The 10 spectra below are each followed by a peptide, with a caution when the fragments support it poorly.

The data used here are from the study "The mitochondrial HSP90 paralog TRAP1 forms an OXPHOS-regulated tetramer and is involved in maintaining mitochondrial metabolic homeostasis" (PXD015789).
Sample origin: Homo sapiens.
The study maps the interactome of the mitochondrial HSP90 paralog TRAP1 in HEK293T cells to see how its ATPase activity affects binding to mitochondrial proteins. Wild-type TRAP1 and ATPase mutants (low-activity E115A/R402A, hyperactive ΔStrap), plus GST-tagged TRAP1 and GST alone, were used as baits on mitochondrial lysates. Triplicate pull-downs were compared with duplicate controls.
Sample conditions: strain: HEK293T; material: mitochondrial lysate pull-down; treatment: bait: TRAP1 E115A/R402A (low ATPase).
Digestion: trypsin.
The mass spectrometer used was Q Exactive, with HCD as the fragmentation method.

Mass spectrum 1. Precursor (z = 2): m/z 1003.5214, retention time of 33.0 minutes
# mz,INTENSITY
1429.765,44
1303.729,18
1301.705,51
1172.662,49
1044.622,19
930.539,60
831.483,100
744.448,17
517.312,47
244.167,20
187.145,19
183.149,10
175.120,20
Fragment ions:
- 175.120: y1 +R
- 517.312: y5
- 744.448: y7 +NL
- 831.483: y8 +S
- 930.539: y9 +V
- 1172.662: y11 +EL
- 1301.705: y12 +E
- 1429.765: y13 +Q
- 244.167: a3
Candidate: TGIGM[Oxidation]TQEELVSNLGTIAR (90%)
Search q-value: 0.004
Protein: Heat shock protein 75 kDa, mitochondrial (TRAP1, Q12931)
Position in protein: 159-177
Measured neutral mass: 2005.028 Da
Peptide ends: one end was not made by the enzyme

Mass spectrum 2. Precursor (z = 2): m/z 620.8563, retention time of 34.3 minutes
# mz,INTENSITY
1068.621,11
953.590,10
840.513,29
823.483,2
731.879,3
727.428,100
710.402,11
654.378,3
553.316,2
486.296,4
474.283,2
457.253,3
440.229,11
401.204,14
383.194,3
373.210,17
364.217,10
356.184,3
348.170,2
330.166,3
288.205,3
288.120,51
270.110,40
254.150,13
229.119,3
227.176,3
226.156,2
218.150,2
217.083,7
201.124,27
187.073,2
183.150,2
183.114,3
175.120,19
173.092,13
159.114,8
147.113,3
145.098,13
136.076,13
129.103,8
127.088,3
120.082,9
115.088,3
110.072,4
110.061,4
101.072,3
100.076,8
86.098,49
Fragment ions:
- 175.120: y1 +R
- 288.205: y2 +L
- 474.283: y3 +W
- 727.428: y5 +PK[Formyl]
- 364.217: y5^2+
- 840.513: y6 +L
- 953.590: y7 +I
- 1068.621: y8 +D
- 173.092: b2 +AT
- 288.120: b3 +D
- 401.204: b4 +I
- 457.253: y3-NH3
- 710.402: y5-NH3
- 823.483: y6-NH3
- 270.110: b3-H2O
- 383.194: b4-H2O
- 145.098: a2
- 373.210: a4
- 201.124: internal-DI-CO
- 217.083: internal-TD
- 226.156: internal-PK[Formyl]-CO
- 227.176: internal-IL
- 229.119: internal-DI
- 254.150: internal-PK[Formyl]
- 330.166: internal-TDI
- 440.229: internal-PK[Formyl]W
- 553.316: internal-LPK[Formyl]W
- 86.098: imm L/I
Candidate: ATDILPK[Formyl]WLR (90%)
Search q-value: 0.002
Protein: Heat shock protein 75 kDa, mitochondrial (TRAP1, Q12931)
Position in protein: 376-385
Measured neutral mass: 1239.698 Da

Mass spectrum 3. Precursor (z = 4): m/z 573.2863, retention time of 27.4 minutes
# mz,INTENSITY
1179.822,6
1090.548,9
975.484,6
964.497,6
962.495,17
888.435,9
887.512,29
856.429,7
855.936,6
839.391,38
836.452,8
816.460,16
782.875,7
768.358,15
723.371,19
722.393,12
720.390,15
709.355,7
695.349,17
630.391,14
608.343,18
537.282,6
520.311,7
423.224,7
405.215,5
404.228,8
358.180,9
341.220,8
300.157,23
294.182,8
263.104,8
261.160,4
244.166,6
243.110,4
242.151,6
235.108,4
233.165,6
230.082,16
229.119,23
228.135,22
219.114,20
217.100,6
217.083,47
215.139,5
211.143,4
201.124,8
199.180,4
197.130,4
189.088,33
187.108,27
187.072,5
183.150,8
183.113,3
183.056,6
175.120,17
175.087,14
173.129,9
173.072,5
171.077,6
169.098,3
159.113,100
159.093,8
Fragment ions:
- 294.182: y2 +FK
- 423.224: y3 +E
- 608.343: y5 +GK
- 722.393: y6 +N
- 709.355: y11^2+
- 782.875: y12^2+ +M[Oxidation]
- 839.391: y13^2+ +I
- 187.108: b2 +SV
- 405.215: y3-H2O
- 169.098: b2-H2O
- 159.113: a2
- 358.180: internal-PIM[Oxidation]
- 159.093: imm W
Candidate: SVSELPIM[Oxidation]HQDW[Oxidation]LNGKEFK (20%) / SVSELPIM[Oxidation]H[Oxidation]QDWLNGKEFK (15%)
Localization is not certain.
Measured neutral mass: 2289.116 Da

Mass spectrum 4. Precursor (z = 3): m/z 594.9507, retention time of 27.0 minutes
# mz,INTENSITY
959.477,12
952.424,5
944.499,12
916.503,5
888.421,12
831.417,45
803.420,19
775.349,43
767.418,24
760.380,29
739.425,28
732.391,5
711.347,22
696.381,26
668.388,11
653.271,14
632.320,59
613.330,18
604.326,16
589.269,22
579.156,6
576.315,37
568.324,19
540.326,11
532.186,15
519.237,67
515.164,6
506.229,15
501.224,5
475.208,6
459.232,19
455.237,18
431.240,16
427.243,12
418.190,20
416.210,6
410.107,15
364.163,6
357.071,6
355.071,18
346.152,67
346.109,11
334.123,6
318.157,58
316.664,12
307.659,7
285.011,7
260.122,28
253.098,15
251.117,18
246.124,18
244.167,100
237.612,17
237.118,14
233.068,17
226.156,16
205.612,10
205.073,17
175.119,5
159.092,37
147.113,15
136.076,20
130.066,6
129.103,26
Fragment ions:
- 147.113: y1 +K
- 244.167: y2 +P
- 653.271: y5 +M[Dioxidation]MD
- 952.424: y7 +IW
- 418.190: b3 +RM[Oxidation]N
- 519.237: b4 +T
- 260.122: b4^2+
- 632.320: b5 +L
- 316.664: b5^2+
- 760.380: b6 +Q
- 831.417: b7 +A
- 416.210: b7^2+
- 944.499: b8 +I
- 129.103: y1-H2O
- 226.156: y2-H2O
- 455.237: b4-CH4SO
- 501.224: b4-H2O
- 251.117: b4-H2O^2+
- 568.324: b5-CH4SO
- 307.659: b5-H2O^2+
- 696.381: b6-CH4SO
- 767.418: b7-CH4SO
- 604.326: a5
- 803.420: a7
- 916.503: a8
- 410.107: internal-M[Dioxidation]MD
- 159.092: imm W
Candidate: RM[Oxidation]NTLQAIWM[Dioxidation]MDPK (45%) / RM[Oxidation]NTLQAIWMM[Dioxidation]DPK (40%)
Localization is not certain.
Protein: Heat shock protein 75 kDa, mitochondrial (TRAP1, Q12931)
Position in protein: 291-304
Measured neutral mass: 1781.830 Da

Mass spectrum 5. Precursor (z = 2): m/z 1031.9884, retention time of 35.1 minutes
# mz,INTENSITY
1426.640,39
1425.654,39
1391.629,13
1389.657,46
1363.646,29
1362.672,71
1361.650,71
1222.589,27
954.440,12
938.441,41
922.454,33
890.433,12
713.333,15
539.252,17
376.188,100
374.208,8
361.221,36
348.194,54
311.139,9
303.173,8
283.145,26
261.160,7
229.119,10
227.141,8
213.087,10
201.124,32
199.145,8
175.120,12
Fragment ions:
- 175.120: y1 +R
- 361.221: y3 +VS
- 938.441: y8
- 1425.654: y12
- 713.333: y12^2+
- 229.119: b2 +[Formyl]-SI
- 376.188: b3 +F
- 539.252: b4 +Y
- 1222.589: b10
- 1361.650: y12-CH4SO
- 201.124: a2
- 348.194: a3
- 213.087: internal-PD
- 261.160: internal-IF
- 283.145: internal-FY-CO
- 311.139: internal-FY
Candidate: [Formyl]-SIFYVPDM[Oxidation]KPSMFDVSR (40%) / S[Formyl]IFYVPDM[Oxidation]KPSMFDVSR (30%)
Localization is not certain.
Measured neutral mass: 2061.962 Da

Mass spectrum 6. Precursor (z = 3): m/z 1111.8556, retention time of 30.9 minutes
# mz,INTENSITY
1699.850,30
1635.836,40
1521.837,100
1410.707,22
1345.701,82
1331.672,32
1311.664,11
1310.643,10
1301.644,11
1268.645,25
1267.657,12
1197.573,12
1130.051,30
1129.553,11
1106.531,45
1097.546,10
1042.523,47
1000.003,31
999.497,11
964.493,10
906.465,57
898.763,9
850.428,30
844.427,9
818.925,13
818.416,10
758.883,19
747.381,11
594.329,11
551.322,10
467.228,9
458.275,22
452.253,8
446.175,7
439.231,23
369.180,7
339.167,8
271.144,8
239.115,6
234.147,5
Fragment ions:
- 1106.531: y10
- 1331.672: y12 +PK
- 1699.850: y16
- 850.428: y16^2+
- 964.493: y18^2+ +N[Deamidated]L
- 1000.003: y19^2+ +A
- 1130.051: y21^2+ +ME
- 271.144: b3 +NVG
- 458.275: y4-CH4SO
- 844.427: y8-CH4SO
- 1042.523: y10-CH4SO
- 369.180: internal-PSPS
- 594.329: internal-PSPSPK
Candidate: NVGNNSFNDIMEAN[Deamidated]LPSPSPKPTPSSDM[Oxidation]TVR (50%)
Measured neutral mass: 3332.545 Da

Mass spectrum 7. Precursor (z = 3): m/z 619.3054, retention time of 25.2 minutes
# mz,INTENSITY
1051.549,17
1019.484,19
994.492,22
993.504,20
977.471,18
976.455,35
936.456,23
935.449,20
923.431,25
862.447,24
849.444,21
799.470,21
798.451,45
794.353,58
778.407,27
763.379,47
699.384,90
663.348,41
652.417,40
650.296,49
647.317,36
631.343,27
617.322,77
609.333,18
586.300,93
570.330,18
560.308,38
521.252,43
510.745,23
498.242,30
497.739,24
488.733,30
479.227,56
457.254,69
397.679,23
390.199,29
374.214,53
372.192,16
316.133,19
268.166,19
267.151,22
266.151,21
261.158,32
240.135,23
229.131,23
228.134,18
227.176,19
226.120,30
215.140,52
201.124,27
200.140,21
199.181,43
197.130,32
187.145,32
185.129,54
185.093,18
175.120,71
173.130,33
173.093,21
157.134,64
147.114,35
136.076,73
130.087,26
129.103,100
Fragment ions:
- 175.120: y1 +R
- 374.214: y4 +GAA
- 521.252: y5 +M[Oxidation]
- 650.296: y6 +E
- 763.379: y7 +L
- 862.447: y8 +V
- 794.353: b7
- 397.679: b7^2+
- 497.739: b9^2+ +VT
- 229.131: y2-NH3
- 457.254: y5-CH4SO
- 586.300: y6-CH4SO
- 699.384: y7-CH4SO
- 798.451: y8-CH4SO
- 976.455: b9-H2O
- 488.733: b9-H2O^2+
- 498.242: b9^2+ isotope
Candidate: [Formyl]-LDTHPAMVTVLEM[Oxidation]GAAR (25%) / LDT[Formyl]HPAMVTVLEM[Oxidation]GAAR (5%)
Localization is not certain.
Measured neutral mass: 1854.894 Da

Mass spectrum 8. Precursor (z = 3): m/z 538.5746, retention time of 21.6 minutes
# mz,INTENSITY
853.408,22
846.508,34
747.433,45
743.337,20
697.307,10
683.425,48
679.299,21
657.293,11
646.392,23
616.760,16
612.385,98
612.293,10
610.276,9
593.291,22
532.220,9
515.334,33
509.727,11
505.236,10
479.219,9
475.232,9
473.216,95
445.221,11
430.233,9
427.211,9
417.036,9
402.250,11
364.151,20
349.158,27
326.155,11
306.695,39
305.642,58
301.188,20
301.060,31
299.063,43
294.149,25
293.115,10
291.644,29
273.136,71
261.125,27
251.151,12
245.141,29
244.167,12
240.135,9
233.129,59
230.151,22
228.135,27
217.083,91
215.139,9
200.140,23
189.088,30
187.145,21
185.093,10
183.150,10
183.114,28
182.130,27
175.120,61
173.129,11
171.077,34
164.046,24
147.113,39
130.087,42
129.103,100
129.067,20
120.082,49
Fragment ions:
- 147.113: y1 +K
- 294.149: y2 +M[Oxidation]
- 657.293: y5 +YEA
- 251.151: b2 +HL
- 473.216: b4 +AE[Cation:Na]
- 610.276: b5 +H
- 305.642: b5^2+
- 697.307: b6 +S
- 349.158: b6^2+
- 479.219: b8^2+ +PY
- 129.103: y1-H2O
- 130.087: y1-NH3
- 230.151: y2-CH4SO
- 301.188: y3-CH4SO
- 430.233: y4-CH4SO
- 679.299: b6-H2O
- 445.221: a4
Candidate: HLAEHSPYYEAM[Oxidation]K plus a sodium ion in place of a proton (+21.982 Da), site not determined (90%)
Protein: Heat shock protein 75 kDa, mitochondrial (TRAP1, Q12931)
Position in protein: 506-518
Measured neutral mass: 1612.702 Da

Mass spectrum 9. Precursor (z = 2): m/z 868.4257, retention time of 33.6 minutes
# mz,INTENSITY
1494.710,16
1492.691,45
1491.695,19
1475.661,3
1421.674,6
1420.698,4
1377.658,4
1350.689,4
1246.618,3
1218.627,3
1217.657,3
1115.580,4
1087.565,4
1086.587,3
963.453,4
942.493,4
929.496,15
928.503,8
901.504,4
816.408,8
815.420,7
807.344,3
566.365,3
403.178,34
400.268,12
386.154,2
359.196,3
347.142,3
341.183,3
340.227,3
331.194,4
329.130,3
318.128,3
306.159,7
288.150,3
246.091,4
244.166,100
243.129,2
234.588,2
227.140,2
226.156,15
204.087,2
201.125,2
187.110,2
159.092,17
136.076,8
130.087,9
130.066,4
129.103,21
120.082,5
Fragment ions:
- 244.166: y2 +PK
- 359.196: y3 +D
- 288.150: b2 +RM
- 403.178: b3 +N[Deamidated]
- 816.408: b7
- 929.496: b8 +I
- 1115.580: b9 +W
- 1246.618: b10 +M
- 1377.658: b11 +M
- 1492.691: b12 +D
- 129.103: y1-H2O
- 130.087: y1-NH3
- 226.156: y2-H2O
- 227.140: y2-NH3
- 341.183: y3-H2O
- 386.154: b3-NH3
- 1475.661: b12-NH3
- 901.504: a8
- 1218.627: a10
- 318.128: internal-WM
- 159.092: imm W
Candidate: RMN[Deamidated]TLQAIWMMDPK (98%)
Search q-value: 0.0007
Protein: Heat shock protein 75 kDa, mitochondrial (TRAP1, Q12931)
Position in protein: 291-304
Measured neutral mass: 1734.837 Da

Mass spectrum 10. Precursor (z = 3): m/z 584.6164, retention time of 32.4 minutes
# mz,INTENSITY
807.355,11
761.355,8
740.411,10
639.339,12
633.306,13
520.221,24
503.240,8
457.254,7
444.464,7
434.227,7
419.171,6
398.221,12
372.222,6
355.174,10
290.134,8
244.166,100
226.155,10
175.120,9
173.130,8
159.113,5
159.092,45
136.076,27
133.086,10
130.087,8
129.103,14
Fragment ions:
- 244.166: y2 +PK
- 807.355: y6
- 419.171: b3 +RM[Oxidation]N[Deamidated]
- 520.221: b4 +T
- 633.306: b5 +L
- 761.355: b6 +Q
- 129.103: y1-H2O
- 130.087: y1-NH3
- 226.155: y2-H2O
- 355.174: b3-CH4SO
- 159.092: imm W
Candidate: RM[Oxidation]N[Deamidated]TLQAIWMMDPK (90%)
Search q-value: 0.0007
Protein: Heat shock protein 75 kDa, mitochondrial (TRAP1, Q12931)
Position in protein: 291-304
Measured neutral mass: 1750.827 Da